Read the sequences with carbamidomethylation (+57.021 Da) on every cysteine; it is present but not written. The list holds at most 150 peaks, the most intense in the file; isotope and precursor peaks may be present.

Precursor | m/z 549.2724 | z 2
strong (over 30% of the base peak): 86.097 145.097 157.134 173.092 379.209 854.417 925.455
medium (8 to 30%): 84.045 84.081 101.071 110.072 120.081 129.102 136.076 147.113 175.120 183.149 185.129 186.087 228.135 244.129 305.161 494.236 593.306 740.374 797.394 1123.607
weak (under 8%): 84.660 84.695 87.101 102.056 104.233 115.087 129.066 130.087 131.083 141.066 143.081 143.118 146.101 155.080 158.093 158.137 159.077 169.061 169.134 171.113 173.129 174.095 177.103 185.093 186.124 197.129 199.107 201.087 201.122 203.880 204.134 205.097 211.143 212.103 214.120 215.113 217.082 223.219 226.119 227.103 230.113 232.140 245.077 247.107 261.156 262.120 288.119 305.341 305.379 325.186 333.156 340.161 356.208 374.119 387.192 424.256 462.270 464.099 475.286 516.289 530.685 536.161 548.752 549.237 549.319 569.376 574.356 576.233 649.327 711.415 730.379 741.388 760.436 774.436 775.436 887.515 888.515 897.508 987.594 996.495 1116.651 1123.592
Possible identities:
1. TAAGGFVDFGR | confident, 99%
PTMs: none
Monoisotopic mass: 1096.5302 Da
Precursor mass error: +0.1 ppm
Explained intensity: 59%
Observed mass: 1096.530 Da
Fragment matches:
175.12 → y_1
232.14 → y_2
379.21 → y_3
494.24 → y_4
593.31 → y_5
740.37 → y_6
797.39 → y_7
854.42 → y_8
925.46 → y_9
996.50 → y_10
173.09 → b_2
244.13 → b_3
158.09 → y_1-NH3
215.11 → y_2-NH3
155.08 → b_2-H2O
226.12 → b_3-H2O
340.16 → b_5-H2O
145.10 → a_2
101.07 → internal-AG-CO
115.09 → internal-AA-CO
129.07 → internal-AG
143.08 → internal-AA
177.10 → internal-GF-CO
186.09 → internal-AGG
205.10 → internal-GF
262.12 → internal-GGF
333.16 → internal-AGGF
120.08 → immonium F
146.10 → a_2 M+1
174.10 → b_2 M+1

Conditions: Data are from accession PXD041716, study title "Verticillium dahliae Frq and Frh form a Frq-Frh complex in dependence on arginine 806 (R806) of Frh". This one is from Verticillium dahliae JR2. The sample: strain: JR2; material: mycelium; medium: simulated xylem medium; time: 2 days; extract: GFP pull-down eluate. Peptides were produced with trypsin as the protease. The spectra were recorded on Q Exactive HF. The peak lists were processed by MaxQuant, which moves fragments of known charge to their 1+ m/z.